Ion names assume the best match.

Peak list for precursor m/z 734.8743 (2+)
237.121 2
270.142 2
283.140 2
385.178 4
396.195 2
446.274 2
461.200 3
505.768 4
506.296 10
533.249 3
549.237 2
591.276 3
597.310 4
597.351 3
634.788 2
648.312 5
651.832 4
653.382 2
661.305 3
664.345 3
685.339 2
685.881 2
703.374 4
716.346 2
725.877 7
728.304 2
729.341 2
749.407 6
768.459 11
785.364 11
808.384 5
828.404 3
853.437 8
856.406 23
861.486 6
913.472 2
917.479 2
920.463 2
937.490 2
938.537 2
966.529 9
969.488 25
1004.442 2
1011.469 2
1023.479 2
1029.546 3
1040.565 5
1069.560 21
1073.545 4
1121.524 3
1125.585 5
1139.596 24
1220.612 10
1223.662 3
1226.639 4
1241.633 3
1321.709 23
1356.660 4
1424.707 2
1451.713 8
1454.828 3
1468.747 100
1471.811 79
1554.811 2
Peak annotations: 1220.612: y9; 725.877: precursor-H2O^2; 808.384: b6; 1073.545: y8; 661.305: b5; 533.249: b4; 446.274: y3; 396.195: b3; 1023.479: b8
Proposed sequence: FTFHQFSQWLK
P(correct): 0.70
Next best: none in contention
Observed mass: 1467.734 Da

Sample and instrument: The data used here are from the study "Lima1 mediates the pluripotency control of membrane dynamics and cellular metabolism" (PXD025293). The sample was prepared from Mus musculus. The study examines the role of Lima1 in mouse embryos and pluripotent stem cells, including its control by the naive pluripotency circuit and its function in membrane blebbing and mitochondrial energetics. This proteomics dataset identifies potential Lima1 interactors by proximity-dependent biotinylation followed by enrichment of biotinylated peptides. Sample conditions: treatment: proximity-dependent biotinylation of Lima1 interactors; extract: anti-biotin antibody enrichment of biotinylated peptides. Digestion was done with trypsin. Acquisition instrument: timsTOF Pro. Fragment peaks have been charge-reduced to 1+ wherever their charge could be determined.